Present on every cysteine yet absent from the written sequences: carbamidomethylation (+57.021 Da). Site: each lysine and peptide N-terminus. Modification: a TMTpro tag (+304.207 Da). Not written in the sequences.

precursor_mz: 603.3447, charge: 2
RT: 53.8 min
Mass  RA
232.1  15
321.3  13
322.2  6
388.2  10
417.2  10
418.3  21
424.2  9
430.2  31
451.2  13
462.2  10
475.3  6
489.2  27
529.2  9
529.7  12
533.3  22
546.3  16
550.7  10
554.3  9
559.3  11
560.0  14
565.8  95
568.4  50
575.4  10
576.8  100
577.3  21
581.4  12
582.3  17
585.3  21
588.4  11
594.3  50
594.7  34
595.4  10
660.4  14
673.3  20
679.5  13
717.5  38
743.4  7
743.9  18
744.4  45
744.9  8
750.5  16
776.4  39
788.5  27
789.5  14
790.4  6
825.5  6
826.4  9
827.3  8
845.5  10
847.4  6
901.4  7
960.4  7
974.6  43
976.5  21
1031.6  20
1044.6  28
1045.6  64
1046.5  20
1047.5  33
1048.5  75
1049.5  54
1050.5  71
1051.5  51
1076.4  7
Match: IDQDALAR
Match confidence: 0.90
Chemical formula: C45[13C]7H89N13[15N]2O17 | Precursor mass error: +1.0 ppm | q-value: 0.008 | Order not fixed by the main ion series: Q3-D4
Explained peaks: y4 430.2 | y6 673.3 | b1 418.3 | b2 533.3 | b4 776.4 | b5 847.4 | b6 960.4 | b7 1031.6 | prec-H2O++ 594.3

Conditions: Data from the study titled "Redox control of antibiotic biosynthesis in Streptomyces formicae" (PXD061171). Species sampled: Streptomyces formicae. The sample: material: whole-cell biomass; medium: SFM agar; time: 5 days growth. Protein digestion was performed with trypsin. Mass spectrometer: Orbitrap Eclipse. Fragmentation method: CID. The fragment scans are low resolution (about ±0.5 m/z).